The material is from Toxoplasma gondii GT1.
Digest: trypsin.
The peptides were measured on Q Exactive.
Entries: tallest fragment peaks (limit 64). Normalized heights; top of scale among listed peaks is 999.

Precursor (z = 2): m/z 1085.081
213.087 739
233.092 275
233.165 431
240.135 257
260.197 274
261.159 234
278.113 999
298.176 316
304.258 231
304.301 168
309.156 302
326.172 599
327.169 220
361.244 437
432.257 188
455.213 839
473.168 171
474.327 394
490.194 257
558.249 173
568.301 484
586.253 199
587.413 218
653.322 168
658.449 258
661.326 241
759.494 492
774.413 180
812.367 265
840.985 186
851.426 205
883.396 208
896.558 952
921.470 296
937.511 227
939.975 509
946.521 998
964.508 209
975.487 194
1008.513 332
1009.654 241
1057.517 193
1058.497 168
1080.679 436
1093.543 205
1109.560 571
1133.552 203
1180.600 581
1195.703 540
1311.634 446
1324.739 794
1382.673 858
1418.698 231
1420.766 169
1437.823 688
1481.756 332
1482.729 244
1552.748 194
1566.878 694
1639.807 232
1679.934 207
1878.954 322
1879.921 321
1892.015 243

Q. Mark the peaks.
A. y2 +LK = 260.197; y3 +T = 361.244; y4 +L = 474.327; y5 +I = 587.413; y6 +A = 658.449; y7 +T = 759.494; y8 +H = 896.558; y9 +I = 1009.654; y10 +A = 1080.679; y11 +D = 1195.703; y12 +E = 1324.739; y13 +L = 1437.823; y14 +E = 1566.878; y15 +I = 1679.934; y17 +PD = 1892.015; y17 2+ = 946.521; b2 +YN = 278.113; b4 +PD = 490.194; y17-H2O 2+ = 937.511; b4-NH3 = 473.168; b5-NH3 = 586.253; internal PD = 213.087; internal PDI = 326.172; internal PDIE = 455.213; internal PDIEL = 568.301

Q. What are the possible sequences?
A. {"YNPDIELEDAIHTAILTLK": "secure, 99%"}

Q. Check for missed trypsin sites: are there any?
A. None were missed.

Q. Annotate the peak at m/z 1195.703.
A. Ion: y11. m/z: 1195.703. Corresponds to the last 11 residues (DAIHTAILTLK), charge 1+.

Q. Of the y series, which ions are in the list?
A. y2, y3, y4, y5, y6, y7, y8, y9, y10, y11, y12, y13, y14, y15 and y17.

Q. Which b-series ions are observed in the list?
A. b2 and b4.